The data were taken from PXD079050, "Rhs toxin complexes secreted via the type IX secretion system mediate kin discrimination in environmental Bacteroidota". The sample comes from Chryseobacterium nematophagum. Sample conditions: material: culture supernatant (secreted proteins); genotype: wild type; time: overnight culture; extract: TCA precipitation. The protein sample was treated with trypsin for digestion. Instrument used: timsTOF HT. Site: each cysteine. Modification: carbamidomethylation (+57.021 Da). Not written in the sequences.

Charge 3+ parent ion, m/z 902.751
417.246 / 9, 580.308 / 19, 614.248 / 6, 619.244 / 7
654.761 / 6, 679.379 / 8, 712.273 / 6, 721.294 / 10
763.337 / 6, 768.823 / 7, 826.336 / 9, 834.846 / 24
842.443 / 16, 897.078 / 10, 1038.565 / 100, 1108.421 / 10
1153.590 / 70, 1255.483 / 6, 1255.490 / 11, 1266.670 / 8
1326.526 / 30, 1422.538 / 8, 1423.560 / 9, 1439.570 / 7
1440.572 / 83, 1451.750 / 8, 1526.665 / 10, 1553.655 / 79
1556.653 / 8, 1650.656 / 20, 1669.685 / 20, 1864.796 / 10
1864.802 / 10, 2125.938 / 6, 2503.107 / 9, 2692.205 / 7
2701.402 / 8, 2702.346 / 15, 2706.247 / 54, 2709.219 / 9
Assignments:
y4	417.246
y5 +Y	580.308
y6 +V	679.379
y7 +Y	842.443
y9 +PV	1038.565
y10 +D	1153.590
y11 +I	1266.670
y13 +AN	1451.750
b10	1108.421
b11 +F	1255.483
b12 +A	1326.526
b13 +N	1440.572
b14 +I	1553.655
b15++ +D	834.846
b17 +PV	1864.796
b22	2503.107
b11-H2O++	619.244
b12-H2O++	654.761
b13-NH3++	712.273
b14-NH3++	768.823
b15-H2O	1650.656
b15-NH3++	826.336
p-NH3+++	897.078
p	2706.247
Proposed sequence: SYNEHSSSDTFANIDPVYVYNVGK
Confidence in the match: 90%
Alternatives: none found
Chemical formula: C120H172N30O42
Matched intensity: 80%
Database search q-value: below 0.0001
Observed mass: 2705.231 Da